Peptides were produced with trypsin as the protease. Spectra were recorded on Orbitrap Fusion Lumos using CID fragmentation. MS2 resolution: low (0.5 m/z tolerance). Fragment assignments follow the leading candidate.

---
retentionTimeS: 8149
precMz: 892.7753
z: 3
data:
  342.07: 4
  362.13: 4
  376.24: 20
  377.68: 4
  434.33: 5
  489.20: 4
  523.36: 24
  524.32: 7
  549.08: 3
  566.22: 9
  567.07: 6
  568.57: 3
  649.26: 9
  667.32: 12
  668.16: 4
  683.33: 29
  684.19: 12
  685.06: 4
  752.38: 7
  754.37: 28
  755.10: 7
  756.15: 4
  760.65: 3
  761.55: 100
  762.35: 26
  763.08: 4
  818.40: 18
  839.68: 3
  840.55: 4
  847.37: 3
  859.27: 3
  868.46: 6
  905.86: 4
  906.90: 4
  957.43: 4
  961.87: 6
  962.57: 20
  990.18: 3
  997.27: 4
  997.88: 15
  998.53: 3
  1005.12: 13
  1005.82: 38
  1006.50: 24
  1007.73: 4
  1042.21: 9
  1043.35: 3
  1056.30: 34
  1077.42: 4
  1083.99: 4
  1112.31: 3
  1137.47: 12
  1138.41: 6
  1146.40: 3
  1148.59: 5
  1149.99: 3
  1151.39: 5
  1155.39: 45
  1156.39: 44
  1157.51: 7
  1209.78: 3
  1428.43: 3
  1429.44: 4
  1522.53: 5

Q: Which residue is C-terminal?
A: Lysine (K)

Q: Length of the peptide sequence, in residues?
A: It has 20 residues.

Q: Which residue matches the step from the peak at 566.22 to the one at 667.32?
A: Taking the difference yields 101.10, in agreement with threonine (T), residue mass 101.05.

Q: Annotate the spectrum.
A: 362.13 [b3-H2O]; 376.24 [y1]; 377.68 [y4 2+]; 434.33 [y5 2+]; 523.36 [y2]; 524.32 [y2 isotope]; 566.22 [b4]; 649.26 [b5-H2O]; 667.32 [b5]; 668.16 [b5 isotope]; 683.33 [y3]; 684.19 [y3 isotope]; 752.38 [y11-H2O 2+]; 754.37 [y4]; 761.55 [y11 2+]; 818.40 [y12 2+]; 961.87 [b16 2+]; 962.57 [y6-H2O]; 997.88 [b17 2+]; 1005.82 [y15 2+]; 1056.30 [y16 2+]; 1137.47 [b9-H2O]; 1138.41 [b9-H2O isotope]; 1155.39 [b9]

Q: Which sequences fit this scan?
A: DTYWTPDYIPLDTDLLAC(cam)FK(tmt) (confident)